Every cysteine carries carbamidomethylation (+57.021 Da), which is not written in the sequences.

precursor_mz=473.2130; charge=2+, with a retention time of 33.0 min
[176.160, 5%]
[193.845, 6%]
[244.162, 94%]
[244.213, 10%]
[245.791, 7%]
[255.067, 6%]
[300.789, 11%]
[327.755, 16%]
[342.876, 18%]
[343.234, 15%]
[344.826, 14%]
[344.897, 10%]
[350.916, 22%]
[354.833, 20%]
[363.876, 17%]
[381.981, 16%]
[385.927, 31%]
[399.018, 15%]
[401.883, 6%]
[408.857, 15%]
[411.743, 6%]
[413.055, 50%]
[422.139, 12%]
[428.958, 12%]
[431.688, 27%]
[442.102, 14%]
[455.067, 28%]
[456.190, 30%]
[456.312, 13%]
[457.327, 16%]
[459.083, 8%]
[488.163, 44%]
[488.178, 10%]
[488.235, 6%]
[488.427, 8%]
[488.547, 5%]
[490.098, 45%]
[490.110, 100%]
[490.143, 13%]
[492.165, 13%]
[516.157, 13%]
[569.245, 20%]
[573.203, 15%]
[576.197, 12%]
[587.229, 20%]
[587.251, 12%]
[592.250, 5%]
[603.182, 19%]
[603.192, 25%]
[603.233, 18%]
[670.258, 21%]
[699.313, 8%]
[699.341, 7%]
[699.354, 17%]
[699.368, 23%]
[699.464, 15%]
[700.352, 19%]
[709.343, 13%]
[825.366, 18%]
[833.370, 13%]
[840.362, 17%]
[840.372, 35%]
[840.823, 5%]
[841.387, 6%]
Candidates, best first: {"DMY(+79.97)LVPK": "99%"}
Monoisotopic mass: 944.4079 Da
Precursor mass error: +3.8 ppm
Explained intensity: 29%
Precursor neutral mass: 944.411 Da
Residues the ladder does not order: D1-M2, P6-K7
Peak identities:
244.16,y2
343.23,y3
456.19,internal Y(+79.97)LV
456.31,y4
488.16,internal MY(+79.97)L
490.11,b3
587.23,internal MY(+79.97)LV
603.19,b4
699.34,y5

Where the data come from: The biological material was derived from Homo sapiens. Experimental condition: strain: HEK293T; material: cell lysate; extract: TiO2 phosphopeptide enrichment. The digesting enzyme was trypsin.